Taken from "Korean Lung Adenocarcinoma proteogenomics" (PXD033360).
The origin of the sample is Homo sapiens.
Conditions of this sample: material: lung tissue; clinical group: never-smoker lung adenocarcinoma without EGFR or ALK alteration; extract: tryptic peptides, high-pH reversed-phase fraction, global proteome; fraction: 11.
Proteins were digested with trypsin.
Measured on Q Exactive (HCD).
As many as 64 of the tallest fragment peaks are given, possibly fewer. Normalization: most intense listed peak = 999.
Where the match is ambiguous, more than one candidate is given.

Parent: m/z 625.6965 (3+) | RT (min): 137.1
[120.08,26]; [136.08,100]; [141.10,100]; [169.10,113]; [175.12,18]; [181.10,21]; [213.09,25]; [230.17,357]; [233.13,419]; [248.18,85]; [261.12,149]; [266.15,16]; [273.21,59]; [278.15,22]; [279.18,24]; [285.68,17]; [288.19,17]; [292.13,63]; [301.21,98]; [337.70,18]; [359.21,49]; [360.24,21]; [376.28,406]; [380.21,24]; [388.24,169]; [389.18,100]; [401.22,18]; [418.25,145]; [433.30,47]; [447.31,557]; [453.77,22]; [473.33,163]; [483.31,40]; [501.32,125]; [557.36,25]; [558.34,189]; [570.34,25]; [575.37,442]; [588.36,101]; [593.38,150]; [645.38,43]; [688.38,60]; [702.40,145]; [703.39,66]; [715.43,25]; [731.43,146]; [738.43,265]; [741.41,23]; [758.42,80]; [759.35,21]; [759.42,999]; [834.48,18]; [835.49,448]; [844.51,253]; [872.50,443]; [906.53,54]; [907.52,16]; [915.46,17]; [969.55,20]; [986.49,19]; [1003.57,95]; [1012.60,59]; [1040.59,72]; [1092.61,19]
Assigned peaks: {"136.08": "imm(Y)", "141.10": "int. PA-CO", "169.10": "int. PA", "230.17": "whole tag", "233.13": "int. PY-CO", "261.12": "int. PY", "266.15": "int. PAP", "273.21": "a1", "288.19": "y3²⁺", "292.13": "int. YQ", "301.21": "b1", "360.24": "a2", "376.28": "y1", "388.24": "b2", "389.18": "int. PYQ", "418.25": "y5²⁺", "447.31": "y2", "453.77": "y6²⁺", "473.33": "a3", "483.31": "b3-H2O", "501.32": "b3", "557.36": "y3-H2O", "558.34": "y3-NH3", "570.34": "b4-H2O", "575.37": "y3", "588.36": "b4", "645.38": "b5", "702.40": "b6", "731.43": "a7", "738.43": "y4", "741.41": "b7-H2O", "759.42": "b7", "835.49": "y5", "844.51": "a8", "872.50": "b8", "906.53": "y6", "969.55": "b9", "1003.57": "y7", "1012.60": "a10", "1040.59": "b10"}
Assignment: (tmt)-ASISGGGLPAPYQAK(tmt)
Est. probability: 0.99
Elemental formula: C79[13C]8H141N19[15N]2O24
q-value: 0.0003
Residues the ladder does not order: none